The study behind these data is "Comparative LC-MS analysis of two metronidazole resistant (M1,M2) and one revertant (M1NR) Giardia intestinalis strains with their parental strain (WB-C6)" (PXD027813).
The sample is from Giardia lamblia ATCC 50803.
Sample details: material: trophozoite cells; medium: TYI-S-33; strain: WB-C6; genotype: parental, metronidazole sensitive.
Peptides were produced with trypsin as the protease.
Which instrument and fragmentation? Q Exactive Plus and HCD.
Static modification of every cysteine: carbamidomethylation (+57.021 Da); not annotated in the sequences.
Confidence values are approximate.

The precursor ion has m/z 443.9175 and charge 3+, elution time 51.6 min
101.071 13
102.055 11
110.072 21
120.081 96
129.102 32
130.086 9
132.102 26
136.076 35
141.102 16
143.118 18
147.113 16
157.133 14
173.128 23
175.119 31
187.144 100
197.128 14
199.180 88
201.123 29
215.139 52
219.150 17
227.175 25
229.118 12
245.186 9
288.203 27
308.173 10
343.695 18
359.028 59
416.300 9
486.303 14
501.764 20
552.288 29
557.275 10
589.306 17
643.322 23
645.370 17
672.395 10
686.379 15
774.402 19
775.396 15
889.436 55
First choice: LLTLDENDIKR
Confidence: 98%
PTMs: none
Elemental formula: C57H100N16O20
Monoisotopic mass: 1328.7300 Da
Matched intensity: 28%
Backbone bonds with an ion: 7 of 10
Taxon: Giardia intestinalis
Termini: one end was not made by the enzyme
Order not shown by the fragments: N7-D8, I9-K10
Assigned peaks: 175.119 [y1], 416.300 [y3], 645.370 [y5], 774.402 [y6], 889.436 [y7], 501.764 [y8²⁺], 552.288 [y9²⁺], 227.175 [b2], 199.180 [a2], 102.055 [Imm-E]